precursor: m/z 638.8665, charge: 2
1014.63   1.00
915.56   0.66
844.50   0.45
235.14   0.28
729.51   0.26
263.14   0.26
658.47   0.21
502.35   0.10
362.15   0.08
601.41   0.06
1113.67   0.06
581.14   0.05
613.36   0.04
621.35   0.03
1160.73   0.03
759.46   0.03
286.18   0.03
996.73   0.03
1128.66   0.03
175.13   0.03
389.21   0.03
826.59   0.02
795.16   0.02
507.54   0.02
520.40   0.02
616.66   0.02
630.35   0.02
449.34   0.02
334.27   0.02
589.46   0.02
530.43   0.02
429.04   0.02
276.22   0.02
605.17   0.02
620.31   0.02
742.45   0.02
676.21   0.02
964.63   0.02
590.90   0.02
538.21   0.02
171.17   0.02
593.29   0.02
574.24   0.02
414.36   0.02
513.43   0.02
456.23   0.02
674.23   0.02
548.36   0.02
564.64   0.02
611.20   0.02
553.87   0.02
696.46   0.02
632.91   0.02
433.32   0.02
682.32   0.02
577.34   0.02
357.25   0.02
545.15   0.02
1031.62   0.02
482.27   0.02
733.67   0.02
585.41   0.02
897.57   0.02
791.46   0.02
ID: YVVADAGVLLTR, probability 0.99
Modifications: none
Chemical formula: C58H97N15O17
Theoretical neutral mass: 1275.7187 Da
Error: -0.2 ppm
Bonds covered: 11 of 11
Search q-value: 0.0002
Order not shown by the fragments: none
Assigned peaks:
ion	m/z
y1	175.13
a2	235.14
b2	263.14
y2	276.22
a3	334.27
b3	362.15
y3	389.21
y9-H2O²⁺	449.34
y4	502.35
a5	520.40
y5	601.41
y6	658.47
y7	729.51
y8-H2O	826.59
y8	844.50
y9	915.56
y10-H2O	996.73
y10	1014.63
y11	1113.67

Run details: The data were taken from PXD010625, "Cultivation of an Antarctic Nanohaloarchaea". The sample: run type: fraction series; organism: Candidatus Nanohaloarchaeum antarcticus with Halorubrum lacusprofundi (enrichment co-culture); material: cells (whole cell protein extract); extract: SDS-PAGE gel slice, in-gel trypsin digest; fraction: gel slice 52-95 kDa. Proteins were digested with trypsin. The instrument in this experiment was Orbitrap Fusion Lumos. Fragment tolerance: 0.5 m/z.